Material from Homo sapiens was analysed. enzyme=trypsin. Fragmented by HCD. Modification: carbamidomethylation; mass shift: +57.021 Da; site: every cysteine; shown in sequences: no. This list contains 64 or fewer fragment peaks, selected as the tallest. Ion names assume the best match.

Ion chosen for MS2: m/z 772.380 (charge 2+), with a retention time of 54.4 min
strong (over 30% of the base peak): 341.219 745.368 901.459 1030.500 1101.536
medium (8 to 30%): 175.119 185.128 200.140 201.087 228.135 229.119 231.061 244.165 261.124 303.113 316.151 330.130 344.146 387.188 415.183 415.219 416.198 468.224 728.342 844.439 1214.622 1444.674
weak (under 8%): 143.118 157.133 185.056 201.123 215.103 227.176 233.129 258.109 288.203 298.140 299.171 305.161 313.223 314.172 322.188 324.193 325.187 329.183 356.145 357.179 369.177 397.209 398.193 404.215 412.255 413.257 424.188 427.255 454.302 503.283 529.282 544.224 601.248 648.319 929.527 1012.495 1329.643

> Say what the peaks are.
175.119 y1, 322.188 y2, 648.319 y4, 745.368 y5, 844.439 y6, 901.459 y7, 1030.500 y8, 1101.536 y9, 1214.622 y10, 1329.643 y11, 1444.674 y12, 215.103 b2, 330.130 b3, 305.161 y2-17, 468.224 y3-17, 728.342 y5-17, 1012.495 y8-18, 157.133 int LA-28, 185.128 int LA, 201.087 int AE, 201.123 int DL-28, 229.119 int DL, 231.061 int N(deam)D, 233.129 int PY-28, 258.109 int AEG, 261.124 int PY, 314.172 int LAE, 344.146 int N(deam)DL, 357.179 int AEGV, 415.183 int N(deam)DLA, 424.188 int PYY

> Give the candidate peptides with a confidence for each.
VN(deam)DLAEGVPYYFR
Match probability: 0.99

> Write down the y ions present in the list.
y1, y2, y4, y5, y6, y7, y8, y9, y10, y11 and y12.

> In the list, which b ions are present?
b2 and b3.

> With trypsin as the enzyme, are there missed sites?
No missed cleavages.

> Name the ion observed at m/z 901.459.
At m/z 901.459 the ion is y7, which denotes the last 7 residues (GVPYYFR), charge 1+.